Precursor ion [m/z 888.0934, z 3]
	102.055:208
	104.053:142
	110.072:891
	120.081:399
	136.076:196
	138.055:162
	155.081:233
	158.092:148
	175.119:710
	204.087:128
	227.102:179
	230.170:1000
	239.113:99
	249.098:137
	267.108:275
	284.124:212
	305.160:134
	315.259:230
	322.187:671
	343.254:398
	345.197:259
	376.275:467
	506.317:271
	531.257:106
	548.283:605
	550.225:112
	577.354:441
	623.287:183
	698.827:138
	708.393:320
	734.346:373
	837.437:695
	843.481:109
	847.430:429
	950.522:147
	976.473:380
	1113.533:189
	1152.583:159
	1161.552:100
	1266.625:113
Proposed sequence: (tmt)-IYAMEISDNPGEHELGEPEFR
Confidence in the match: confident, 99%
Could also be: none
Mods: a TMT 6/10/11-plex tag on the N-terminus
Precursor error: -0.0 ppm
Explained intensity: 88%
Cleavages seen: 15 of 20
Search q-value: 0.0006
Neutral mass: 2661.258 Da
Labelled peaks:
Imm-E: 102.055
Imm-M: 104.053
Imm-H: 110.072
Imm-F: 120.081
Imm-Y: 136.076
PG internal: 155.081
y1-NH3+: 158.092
y1+: 175.119
EP internal: 227.102
intact tag: 230.170
EH-CO internal: 239.113
EH-H2O internal: 249.098
EH internal: 267.108
PGE internal: 284.124
y2-NH3+: 305.160
a1+: 315.259
y2+: 322.187
b1+: 343.254
b2+: 506.317
y4-NH3+: 531.257
y4+: 548.283
PGEHE internal: 550.225
b3+: 577.354
y12++: 698.827
b4+: 708.393
y6+: 734.346
b5+: 837.437
y7+: 847.430
b6+: 950.522
y8+: 976.473
y9+: 1113.533
b8+: 1152.583
b9+: 1266.625

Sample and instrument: The sample under study is from Homo sapiens. Lenticule stroma pooled, SDT lysis, FASP trypsin digestion, TMT labelling (6 channels), high-pH reversed-phase fractionation; nano-LC C18, Q Exactive positive mode, data-dependent top-10 HCD. Peptides were produced with trypsin as the protease. MS/MS on Q Exactive, fragmentation by HCD.